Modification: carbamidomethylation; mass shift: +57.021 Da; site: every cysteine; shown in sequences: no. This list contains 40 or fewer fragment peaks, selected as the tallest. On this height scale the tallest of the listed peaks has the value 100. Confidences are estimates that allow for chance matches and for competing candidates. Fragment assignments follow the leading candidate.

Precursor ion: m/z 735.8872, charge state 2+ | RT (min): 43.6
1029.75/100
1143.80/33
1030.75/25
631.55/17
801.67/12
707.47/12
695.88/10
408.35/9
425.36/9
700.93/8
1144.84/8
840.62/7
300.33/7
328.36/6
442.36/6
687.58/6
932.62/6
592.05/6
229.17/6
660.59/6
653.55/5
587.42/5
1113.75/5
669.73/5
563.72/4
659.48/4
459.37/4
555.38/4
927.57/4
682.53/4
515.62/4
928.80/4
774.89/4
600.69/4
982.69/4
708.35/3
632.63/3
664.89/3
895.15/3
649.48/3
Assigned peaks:
- y10, 1029.75
- y11, 1143.80
- y10 iso1, 1030.75
- y6, 631.55
- y8, 801.67
- y14++, 707.47
- b5-NH3, 425.36
- y11 iso1, 1144.84
- b9, 840.62
- a4, 300.33
- b4, 328.36
- b5, 442.36
- y9, 932.62
- b3, 229.17
- b7-NH3, 653.55
- y10++, 515.62
- y6 iso1, 632.63
Assignment: GGNVNPMAVNVAISK
Probability correct: 99%
PTMs: none; Monoisotopic mass: 1469.7660 Da; Cleavages seen: 7 of 14; Protein's organism: Drosophila melanogaster; Residues the ladder does not order: G2-N3, A8-V9, N10-K15

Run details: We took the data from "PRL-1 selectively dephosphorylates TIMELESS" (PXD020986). The sample is from Drosophila melanogaster. The sample: strain: S2; material: cells, immunoprecipitated gel band. The proteins were cleaved with trypsin. The measurements used LTQ Orbitrap Elite as the mass spectrometer and CID for fragmentation. Fragment tolerance: 0.5 m/z.